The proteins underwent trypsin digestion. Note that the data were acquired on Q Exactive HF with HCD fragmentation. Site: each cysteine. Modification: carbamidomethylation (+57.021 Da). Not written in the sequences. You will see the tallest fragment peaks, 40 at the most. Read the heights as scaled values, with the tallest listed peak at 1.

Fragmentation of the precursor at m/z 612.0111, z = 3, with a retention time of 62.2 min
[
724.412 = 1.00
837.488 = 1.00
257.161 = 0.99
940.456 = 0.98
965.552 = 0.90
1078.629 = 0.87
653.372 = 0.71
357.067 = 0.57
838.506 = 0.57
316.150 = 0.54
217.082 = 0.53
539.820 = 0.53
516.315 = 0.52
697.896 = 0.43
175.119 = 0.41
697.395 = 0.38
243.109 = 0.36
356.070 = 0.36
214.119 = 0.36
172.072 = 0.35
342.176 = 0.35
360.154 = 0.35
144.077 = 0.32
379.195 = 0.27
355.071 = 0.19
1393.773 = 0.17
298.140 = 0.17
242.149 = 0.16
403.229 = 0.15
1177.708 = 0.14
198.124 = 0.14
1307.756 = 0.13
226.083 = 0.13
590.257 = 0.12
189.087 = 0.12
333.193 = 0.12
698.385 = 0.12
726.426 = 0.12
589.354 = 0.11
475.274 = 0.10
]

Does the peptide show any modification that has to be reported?
No, none.

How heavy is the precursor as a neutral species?
The calculation (m/z − 1.00728) × 3 returns 1833.011 Da.

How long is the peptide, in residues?
Residues: 16.

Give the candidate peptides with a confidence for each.
VNQVSEVLQLAHLLDR, 0.99

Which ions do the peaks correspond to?
175.12: y1+; 189.09: internal SE-CO; 214.12: b2+; 217.08: internal SE; 242.15: internal LQ; 243.11: internal NQ; 298.14: internal VSE-H2O; 316.15: internal VSE; 342.18: b3+; 403.23: y3+; 516.32: y4+; 539.82: y9++; 589.35: y10++; 653.37: y5+; 697.40: y12++; 697.90: y12++ 13C; 724.41: y6+; 837.49: y7+; 965.55: y8+; 1078.63: y9+; 1177.71: y10+; 1393.77: y12+

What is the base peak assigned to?
The annotation at m/z 724.412 is y6+, which stands for the last 6 residues (AHLLDR), charge 1+.

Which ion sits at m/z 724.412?
At m/z 724.412: y6+, corresponding to the last 6 residues (AHLLDR), charge 1+.

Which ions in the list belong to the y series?
y1, y3, y4, y5, y6, y7, y8, y9, y10 and y12.